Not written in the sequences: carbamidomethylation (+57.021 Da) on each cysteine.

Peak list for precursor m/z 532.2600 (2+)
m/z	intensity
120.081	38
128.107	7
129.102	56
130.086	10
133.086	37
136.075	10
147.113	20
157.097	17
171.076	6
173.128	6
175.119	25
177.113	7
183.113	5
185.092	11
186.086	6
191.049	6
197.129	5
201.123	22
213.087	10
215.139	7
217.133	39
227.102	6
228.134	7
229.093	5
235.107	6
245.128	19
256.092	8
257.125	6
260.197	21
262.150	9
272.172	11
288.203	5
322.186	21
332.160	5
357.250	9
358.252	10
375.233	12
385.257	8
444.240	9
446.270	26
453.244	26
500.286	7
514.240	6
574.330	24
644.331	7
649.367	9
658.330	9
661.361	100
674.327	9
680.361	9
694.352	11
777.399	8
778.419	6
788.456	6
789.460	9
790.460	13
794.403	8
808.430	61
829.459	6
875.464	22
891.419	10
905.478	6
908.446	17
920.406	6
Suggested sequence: [+43.0058]-DPFSQALSR - high, 99%
Theoretical neutral mass: 1062.5094 Da
Precursor mass error: -3.7 ppm
Cleavages seen: 8 of 8
Species: Homo sapiens
Measured neutral mass: 1062.505 Da
Stretches of unproven order: none
What each peak is: 120.081 [F immonium], 175.119 [y1], 256.092 [b2], 262.150 [y2], 332.160 [internal PFS], 375.233 [y3], 444.240 [y8-H2O 2+], 446.270 [y4], 453.244 [y8 2+], 574.330 [y5], 644.331 [y6-NH3], 661.361 [y6], 808.430 [y7], 905.478 [y8]

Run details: This sample is of Homo sapiens origin. Sample conditions: run type: fraction series; strain: HEK293; material: cells; dose: 250 µg peptide; fraction: 01. enzyme=trypsin. Acquired with HCD fragmentation.